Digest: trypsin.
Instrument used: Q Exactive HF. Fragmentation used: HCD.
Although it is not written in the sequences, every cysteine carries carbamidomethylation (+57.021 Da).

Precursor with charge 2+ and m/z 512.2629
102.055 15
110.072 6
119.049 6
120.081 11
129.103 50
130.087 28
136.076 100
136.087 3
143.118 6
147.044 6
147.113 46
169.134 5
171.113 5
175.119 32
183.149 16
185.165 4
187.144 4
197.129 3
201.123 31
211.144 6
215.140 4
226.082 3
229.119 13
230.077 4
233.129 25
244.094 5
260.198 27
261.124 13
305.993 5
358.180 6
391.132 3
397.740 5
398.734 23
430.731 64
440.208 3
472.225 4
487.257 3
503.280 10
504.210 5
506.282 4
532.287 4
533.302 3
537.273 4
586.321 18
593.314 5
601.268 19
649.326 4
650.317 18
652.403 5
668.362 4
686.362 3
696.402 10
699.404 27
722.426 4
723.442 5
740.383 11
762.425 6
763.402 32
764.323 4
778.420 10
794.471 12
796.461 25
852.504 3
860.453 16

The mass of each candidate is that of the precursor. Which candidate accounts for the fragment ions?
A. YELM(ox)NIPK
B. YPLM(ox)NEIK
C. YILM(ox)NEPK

B: YPLM(ox)NEIK. Matched fragment ions of the b and y series: 3 for A, 9 for B and 5 for C.

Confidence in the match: 0.99
Fragment assignments: 147.113 -> y1 | 260.198 -> y2 | 503.280 -> y4 | 650.317 -> y5 | 763.402 -> y6 | 860.453 -> y7 | 430.731 -> y7(2+) | 261.124 -> b2 | 764.323 -> b6 | 129.103 -> y1-18 | 130.087 -> y1-17 | 586.321 -> y5-64 | 699.404 -> y6-64 | 796.461 -> y7-64 | 398.734 -> y7-64(2+) | 233.129 -> a2 | 183.149 -> internal PL-28 | 211.144 -> internal PL | 226.082 -> internal NE-18 | 244.094 -> internal NE | 358.180 -> internal PLM(ox) | 472.225 -> internal PLM(ox)N | 504.210 -> internal LM(ox)NE | 601.268 -> internal PLM(ox)NE | 102.055 -> immonium E | 136.076 -> immonium Y